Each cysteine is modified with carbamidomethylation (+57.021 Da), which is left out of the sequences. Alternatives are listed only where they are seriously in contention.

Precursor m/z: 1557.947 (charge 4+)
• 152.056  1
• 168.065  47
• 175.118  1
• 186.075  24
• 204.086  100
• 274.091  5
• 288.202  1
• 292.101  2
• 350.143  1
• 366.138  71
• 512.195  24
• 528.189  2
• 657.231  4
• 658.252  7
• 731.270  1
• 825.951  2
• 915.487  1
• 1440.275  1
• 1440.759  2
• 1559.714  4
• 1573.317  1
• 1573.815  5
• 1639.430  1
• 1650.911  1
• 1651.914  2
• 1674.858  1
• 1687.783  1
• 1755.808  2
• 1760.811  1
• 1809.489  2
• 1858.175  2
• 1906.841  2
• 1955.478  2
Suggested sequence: no reliable match

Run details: Protein digestion was performed with trypsin. Fragmented by HCD.